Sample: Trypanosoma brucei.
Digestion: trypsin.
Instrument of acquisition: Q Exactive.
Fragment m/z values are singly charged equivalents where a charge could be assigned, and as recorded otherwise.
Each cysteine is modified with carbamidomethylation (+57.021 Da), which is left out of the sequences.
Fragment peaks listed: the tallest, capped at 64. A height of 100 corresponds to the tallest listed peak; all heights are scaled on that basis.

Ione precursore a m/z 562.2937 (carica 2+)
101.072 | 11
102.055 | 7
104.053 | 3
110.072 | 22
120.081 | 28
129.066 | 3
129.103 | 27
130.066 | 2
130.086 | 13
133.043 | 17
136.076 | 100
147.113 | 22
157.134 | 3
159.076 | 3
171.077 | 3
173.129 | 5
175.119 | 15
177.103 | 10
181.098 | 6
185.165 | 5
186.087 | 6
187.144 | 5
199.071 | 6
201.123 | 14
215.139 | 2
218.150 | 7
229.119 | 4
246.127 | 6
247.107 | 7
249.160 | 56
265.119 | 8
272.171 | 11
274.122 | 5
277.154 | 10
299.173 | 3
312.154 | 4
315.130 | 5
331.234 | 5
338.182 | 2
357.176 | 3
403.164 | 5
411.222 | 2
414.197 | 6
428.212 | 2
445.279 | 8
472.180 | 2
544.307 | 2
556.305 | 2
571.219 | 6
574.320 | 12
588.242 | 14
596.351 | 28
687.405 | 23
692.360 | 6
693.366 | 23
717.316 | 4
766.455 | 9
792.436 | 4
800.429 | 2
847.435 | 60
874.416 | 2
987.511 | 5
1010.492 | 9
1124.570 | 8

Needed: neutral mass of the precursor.
A neutral mass of 1122.573 Da follows from (m/z − 1.00728) × 2.

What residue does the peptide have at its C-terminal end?
Lysine (K)

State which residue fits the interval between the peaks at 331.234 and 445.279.
Observed difference: 114.045. Matching residue: asparagine (N). Residue mass: 114.043.

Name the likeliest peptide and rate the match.
1) LYCLENAIK, high, 98%

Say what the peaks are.
y1 147.113 | y3 331.234 | y4 445.279 | y5 574.320 | y6 687.405 | y7 847.435 | y8 1010.492 | b2 277.154 | y1-H2O 129.103 | y1-NH3 130.086 | y5-H2O 556.305 | a2 249.160 | int NA 186.087 | int CL-CO 246.127 | int CL 274.122 | int NAI 299.173 | int ENA 315.130 | int LEN 357.176 | int CLE 403.164 | int LENA 428.212 | immonium E 102.055 | immonium C(cam) 133.043 | immonium Y 136.076

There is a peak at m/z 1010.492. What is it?
m/z 1010.492 is due to y8, that is, the last 8 residues (YCLENAIK), charge 1+.

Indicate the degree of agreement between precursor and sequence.
By calculation the m/z is 562.2944, which means an error of -1.3 ppm.

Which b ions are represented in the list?
b2.

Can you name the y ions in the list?
y1, y3, y4, y5, y6, y7 and y8.